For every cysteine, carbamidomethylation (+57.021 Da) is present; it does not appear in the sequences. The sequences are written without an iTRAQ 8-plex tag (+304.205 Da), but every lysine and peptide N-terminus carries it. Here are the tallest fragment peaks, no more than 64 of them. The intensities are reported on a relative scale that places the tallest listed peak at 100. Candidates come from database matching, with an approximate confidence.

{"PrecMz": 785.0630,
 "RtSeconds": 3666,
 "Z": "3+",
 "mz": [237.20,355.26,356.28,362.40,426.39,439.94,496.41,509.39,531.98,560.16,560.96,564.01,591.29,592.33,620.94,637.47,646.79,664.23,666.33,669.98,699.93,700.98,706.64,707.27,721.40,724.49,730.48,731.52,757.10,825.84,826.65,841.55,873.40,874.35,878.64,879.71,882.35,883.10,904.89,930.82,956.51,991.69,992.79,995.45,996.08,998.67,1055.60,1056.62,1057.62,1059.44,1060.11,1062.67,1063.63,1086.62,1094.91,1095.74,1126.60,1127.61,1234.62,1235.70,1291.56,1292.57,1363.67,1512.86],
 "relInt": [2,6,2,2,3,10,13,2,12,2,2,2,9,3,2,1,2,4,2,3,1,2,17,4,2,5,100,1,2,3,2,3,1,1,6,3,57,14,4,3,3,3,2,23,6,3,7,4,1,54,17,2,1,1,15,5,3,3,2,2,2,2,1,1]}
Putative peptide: GFQQILAGDYDHLPEQAF (0.99)
Formula: C101[13C]7H157N26[15N]O32; Calculated mass: 2352.1693 Da; Precursor mass error: -0.9 ppm; Backbone bonds with an ion: 12 of 17; Peptide ends: one end was not made by the enzyme; Order not fixed by the main ion series: G1-I5, D9-Y10
Fragment matches:
882.35	b13^2
1059.44	b16^2
995.45	b15^2
1094.91	b17^2
496.41	b6^2
531.98	b7^2
439.94	b5^2
591.29	y5
878.64	b5
879.71	b5 M+1
841.55	y7
592.33	y5 M+1
930.82	b14^2
825.84	b12^2
991.69	b6
956.51	y8
1234.62	y10
237.20	y2
1062.67	b7
992.79	b6 M+1
1512.86	b11
1063.63	b7 M+1

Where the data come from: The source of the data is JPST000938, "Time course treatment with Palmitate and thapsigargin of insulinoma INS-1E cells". The biological source of the sample is Rattus rattus. The sample: material: INS-1E insulinoma cells; strain: INS-1E. The proteins underwent trypsin digestion. Setup: LTQ Orbitrap Velos, CID. The fragment scans are low resolution (about ±0.5 m/z).